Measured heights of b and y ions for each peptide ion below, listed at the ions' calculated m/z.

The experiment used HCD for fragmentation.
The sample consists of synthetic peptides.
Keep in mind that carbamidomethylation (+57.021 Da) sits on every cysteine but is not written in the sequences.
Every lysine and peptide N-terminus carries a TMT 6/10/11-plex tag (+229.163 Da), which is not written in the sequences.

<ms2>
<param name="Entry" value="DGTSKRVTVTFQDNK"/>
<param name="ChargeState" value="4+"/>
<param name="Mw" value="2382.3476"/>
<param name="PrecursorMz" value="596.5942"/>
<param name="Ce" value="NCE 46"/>
<x>345.197 368.557 376.276 401.580 402.219 435.263 474.282 490.319 501.968 503.266 550.991 552.332 590.298 593.677 601.867 605.346 632.019 652.390 661.386 680.393 701.925 733.404 752.448 825.983 880.473 947.525 981.520</x>
<i>400 180 929 30 90 100 280 999 70 110 60 90 60 50 50 579 80 120 40 90 60 230 90 50 70 90 50</i>
<label>"b1+" "b6+++" "y1+" "b7+++" "b2+" "b8+++" "b5++" "y2+" "b10+++" "b3+" "b11+++" "b6++" "b4+" "b12+++" "b7++" "y3+" "b13+++" "b8++" "y13+++" "y14+++" "b9++" "y4+" "b10++" "b11++" "y5+" "b13++" "y6+"</label>
</ms2>

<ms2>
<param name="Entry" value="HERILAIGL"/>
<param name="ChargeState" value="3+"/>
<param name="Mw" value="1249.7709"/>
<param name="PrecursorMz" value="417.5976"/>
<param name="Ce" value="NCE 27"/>
<x>132.102 189.123 326.690 383.232 439.774 475.293 531.835 560.345 949.578</x>
<i>230 300 30 20 140 999 599 889 90</i>
<label>"y1+" "y2+" "b3++" "b4++" "b5++" "b6++" "b7++" "b8++" "b6+"</label>
</ms2>

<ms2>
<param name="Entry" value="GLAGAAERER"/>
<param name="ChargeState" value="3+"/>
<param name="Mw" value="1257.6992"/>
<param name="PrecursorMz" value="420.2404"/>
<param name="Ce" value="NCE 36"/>
<x>175.119 230.635 287.192 295.156 304.162 330.675 366.193 394.704 400.276 430.223 460.263 471.313 478.280 486.765 528.334 542.801 589.305 599.371 660.342 670.409 731.379 788.401 859.438</x>
<i>559 240 220 40 180 50 50 80 579 180 50 340 140 120 999 140 30 430 60 120 30 100 100</i>
<label>"y1+" "y3++" "b1+" "y4++" "y2+" "y5++" "y6++" "y7++" "b2+" "y8++" "y3+" "b3+" "b8++" "y9++" "b4+" "b9++" "y4+" "b5+" "y5+" "b6+" "y6+" "y7+" "y8+"</label>
</ms2>